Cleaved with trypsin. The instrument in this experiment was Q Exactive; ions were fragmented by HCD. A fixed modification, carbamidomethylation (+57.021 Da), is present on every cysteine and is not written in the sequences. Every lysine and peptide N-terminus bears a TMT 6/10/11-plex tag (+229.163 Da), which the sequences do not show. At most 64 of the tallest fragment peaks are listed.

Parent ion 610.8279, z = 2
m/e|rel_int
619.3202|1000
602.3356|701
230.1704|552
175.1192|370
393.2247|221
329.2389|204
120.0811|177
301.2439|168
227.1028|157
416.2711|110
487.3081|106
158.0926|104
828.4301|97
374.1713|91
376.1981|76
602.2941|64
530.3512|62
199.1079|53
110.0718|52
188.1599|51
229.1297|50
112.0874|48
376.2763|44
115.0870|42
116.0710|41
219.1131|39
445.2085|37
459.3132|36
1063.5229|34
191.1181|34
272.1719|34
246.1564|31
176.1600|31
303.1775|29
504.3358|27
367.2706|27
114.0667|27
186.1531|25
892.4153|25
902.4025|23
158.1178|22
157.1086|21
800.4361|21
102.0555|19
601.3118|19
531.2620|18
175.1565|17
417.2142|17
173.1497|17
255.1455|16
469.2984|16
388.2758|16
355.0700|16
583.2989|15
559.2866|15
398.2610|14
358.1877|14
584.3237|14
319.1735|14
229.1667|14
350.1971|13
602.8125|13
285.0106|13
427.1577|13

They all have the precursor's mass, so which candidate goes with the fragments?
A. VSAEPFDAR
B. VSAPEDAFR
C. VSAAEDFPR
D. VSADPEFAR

VSADPEFAR, option D.

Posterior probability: 99%
Assignments: 175.1192: y(1) | 246.1564: y(2) | 393.2247: y(3) | 619.3202: y(5) | 892.4153: y(8) | 329.2389: b(1) | 416.2711: b(2) | 487.3081: b(3) | 602.3356: b(4) | 828.4301: b(6) | 157.1086: y(1)-18 | 158.0926: y(1)-17 | 229.1297: y(2)-17 | 376.1981: y(3)-17 | 601.3118: y(5)-18 | 602.2941: y(5)-17 | 398.2610: b(2)-18 | 469.2984: b(3)-18 | 584.3237: b(4)-18 | 301.2439: a(1) | 388.2758: a(2) | 459.3132: a(3) | 800.4361: a(6) | 191.1181: internal FA-28 | 199.1079: internal PE-28 | 219.1131: internal FA | 227.1028: internal PE | 374.1713: internal PEF | 445.2085: internal PEFA | 102.0555: imm(E) | 112.0874: imm(R-17) | 120.0811: imm(F) | 230.1704: intact tag